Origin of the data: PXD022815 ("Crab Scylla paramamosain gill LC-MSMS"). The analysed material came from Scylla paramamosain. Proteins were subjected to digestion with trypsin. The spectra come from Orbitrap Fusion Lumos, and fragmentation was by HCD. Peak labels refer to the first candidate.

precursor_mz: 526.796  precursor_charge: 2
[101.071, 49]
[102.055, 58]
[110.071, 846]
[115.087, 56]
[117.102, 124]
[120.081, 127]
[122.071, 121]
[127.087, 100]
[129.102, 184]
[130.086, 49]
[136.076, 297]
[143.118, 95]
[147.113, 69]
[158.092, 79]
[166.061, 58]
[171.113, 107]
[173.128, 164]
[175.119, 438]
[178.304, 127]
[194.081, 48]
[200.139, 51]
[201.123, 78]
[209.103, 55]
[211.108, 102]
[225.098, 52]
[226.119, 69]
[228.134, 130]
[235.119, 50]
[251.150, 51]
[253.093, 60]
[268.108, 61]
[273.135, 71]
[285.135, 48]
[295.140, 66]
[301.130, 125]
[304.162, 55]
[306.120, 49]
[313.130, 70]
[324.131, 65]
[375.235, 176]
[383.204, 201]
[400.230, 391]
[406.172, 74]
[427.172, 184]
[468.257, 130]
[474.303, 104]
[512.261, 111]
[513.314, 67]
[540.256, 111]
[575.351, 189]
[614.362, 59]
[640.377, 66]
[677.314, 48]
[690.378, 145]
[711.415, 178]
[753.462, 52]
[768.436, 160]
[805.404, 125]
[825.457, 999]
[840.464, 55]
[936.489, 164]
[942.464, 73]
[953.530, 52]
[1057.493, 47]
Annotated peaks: y1 at 175.119 | y3 at 400.230 | y4 at 513.314 | y5 at 614.362 | y6 at 711.415 | y7 at 768.436 | y8 at 825.457 | b2 at 228.134 | y1-NH3 at 158.092 | y3-NH3 at 383.204 | y9-NH3 at 936.489 | y9-H2O++ at 468.257 | b2-NH3 at 211.108 | a2 at 200.139 | imm. Q at 101.071
Peptide call: VQGGPTIPQR (0.99)
PTMs: none; Elemental formula: C45H77N15O14; Backbone bonds with an ion: 7 of 9; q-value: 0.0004; Protein match: Eukaryotic translation initiation factor 3 subunit L (O3P69_004853, A0AAW0UD78); Residues: 121-130; Taxon: Scylla paramamosain; Observed mass: 1051.577 Da; Residues the ladder does not order: V1-Q2, P8-Q9